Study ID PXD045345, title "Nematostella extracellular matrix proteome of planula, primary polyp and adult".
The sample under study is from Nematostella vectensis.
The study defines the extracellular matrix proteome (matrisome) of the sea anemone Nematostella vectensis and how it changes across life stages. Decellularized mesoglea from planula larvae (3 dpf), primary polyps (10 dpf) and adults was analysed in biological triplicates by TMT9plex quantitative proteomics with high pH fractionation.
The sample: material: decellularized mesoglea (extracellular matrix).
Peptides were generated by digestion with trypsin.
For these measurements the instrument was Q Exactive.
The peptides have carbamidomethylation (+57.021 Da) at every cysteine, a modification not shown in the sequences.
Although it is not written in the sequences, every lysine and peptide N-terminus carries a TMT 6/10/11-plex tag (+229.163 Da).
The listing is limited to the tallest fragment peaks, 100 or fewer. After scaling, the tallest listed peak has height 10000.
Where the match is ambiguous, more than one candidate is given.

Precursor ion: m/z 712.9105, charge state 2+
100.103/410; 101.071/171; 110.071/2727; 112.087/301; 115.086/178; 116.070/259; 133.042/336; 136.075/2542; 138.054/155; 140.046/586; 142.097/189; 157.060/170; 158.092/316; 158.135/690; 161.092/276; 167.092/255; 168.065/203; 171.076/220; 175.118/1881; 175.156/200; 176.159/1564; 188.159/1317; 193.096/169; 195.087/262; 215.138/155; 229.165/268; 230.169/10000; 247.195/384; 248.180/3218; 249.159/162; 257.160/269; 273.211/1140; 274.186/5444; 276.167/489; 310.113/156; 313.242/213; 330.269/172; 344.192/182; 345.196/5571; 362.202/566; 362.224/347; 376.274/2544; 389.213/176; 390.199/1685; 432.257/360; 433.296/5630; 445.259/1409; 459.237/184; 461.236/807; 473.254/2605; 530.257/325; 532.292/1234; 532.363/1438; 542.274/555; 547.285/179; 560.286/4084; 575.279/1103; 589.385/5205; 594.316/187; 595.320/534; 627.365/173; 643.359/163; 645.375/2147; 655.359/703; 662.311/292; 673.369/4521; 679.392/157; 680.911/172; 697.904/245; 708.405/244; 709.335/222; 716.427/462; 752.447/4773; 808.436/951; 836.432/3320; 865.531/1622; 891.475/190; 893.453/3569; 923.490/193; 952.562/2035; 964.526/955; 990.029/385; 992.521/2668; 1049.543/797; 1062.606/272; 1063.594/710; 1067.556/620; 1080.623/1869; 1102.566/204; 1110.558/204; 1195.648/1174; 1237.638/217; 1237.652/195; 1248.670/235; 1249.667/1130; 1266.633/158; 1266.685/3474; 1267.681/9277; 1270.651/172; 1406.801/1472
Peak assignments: immonium Q (101.07) | immonium Y (136.08) | whole tag (230.17) | b1 (345.20) | y1 (376.27) | y2 (433.30) | a2 (445.26) | b2 (473.25) | a3 (532.29) | y3 (532.36) | b3-18 (542.27) | b3 (560.29) | y4 (589.39) | a4 (645.38) | b4-18 (655.36) | b4 (673.37) | y5 (752.45) | a5 (808.44) | b5 (836.43) | y6 (865.53) | b6 (893.45) | y7 (952.56) | a7 (964.53) | b7 (992.52) | b8 (1049.54) | y8-18 (1062.61) | y8-17 (1063.59) | y8 (1080.62)
Shortlist:
#1 DQSLYGVGK: confident
Chemical formula: C58[13C]8H107N13[15N]2O19
Share of listed intensity explained: 58%
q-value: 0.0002
Protein's organism: Nematostella vectensis
Observed mass: 1423.806 Da